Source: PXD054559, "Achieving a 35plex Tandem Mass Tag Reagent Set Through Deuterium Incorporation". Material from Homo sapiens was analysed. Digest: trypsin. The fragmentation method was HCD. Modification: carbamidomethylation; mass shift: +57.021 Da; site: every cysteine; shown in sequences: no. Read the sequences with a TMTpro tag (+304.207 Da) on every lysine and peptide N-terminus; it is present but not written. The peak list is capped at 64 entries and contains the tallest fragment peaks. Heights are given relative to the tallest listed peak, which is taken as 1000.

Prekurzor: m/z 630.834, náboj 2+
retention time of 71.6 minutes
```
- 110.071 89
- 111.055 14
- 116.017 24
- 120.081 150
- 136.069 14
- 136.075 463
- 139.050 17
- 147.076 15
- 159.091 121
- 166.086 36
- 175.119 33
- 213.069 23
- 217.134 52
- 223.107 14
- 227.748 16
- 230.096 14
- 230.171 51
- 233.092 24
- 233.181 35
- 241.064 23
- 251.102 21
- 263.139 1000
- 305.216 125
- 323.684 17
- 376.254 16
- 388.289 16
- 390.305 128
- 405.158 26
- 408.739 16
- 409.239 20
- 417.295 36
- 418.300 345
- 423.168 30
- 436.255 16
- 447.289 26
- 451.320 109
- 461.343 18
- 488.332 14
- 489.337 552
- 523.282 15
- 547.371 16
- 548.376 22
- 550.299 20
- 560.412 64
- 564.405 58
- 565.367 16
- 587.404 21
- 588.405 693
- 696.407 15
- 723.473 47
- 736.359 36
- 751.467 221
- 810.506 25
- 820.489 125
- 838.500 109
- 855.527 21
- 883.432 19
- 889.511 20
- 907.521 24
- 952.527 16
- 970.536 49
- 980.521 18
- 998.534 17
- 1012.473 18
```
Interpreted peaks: 166.09 [y1], 263.14 [y2], 423.17 [y3], 418.30 [b1], 489.34 [b2], 588.41 [b3], 751.47 [b4], 838.50 [b5], 998.53 [b6], 405.16 [y3-H2O], 820.49 [b5-H2O], 980.52 [b6-H2O], 390.31 [a1], 461.34 [a2], 560.41 [a3], 723.47 [a4], 810.51 [a5], 970.54 [a6], 223.11 [YS-CO internal], 233.09 [YS-H2O internal], 251.10 [YS internal], 120.08 [imm F], 136.08 [imm Y], 305.22 [whole tag]
Possible identities:
1. IAVYSCPF (prob. 0.99)
Mods: only the fixed ones; Molecular formula: C53[13C]7H90N10[15N]2O15S; Theoretical neutral mass: 1259.6545 Da; Intensity explained: 79%; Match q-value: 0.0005; From protein: T-complex protein 1 subunit theta (CCT8, P50990); Protein's organism: Homo sapiens; Precursor neutral mass: 1259.653 Da; Peptide ends: one end was not made by the enzyme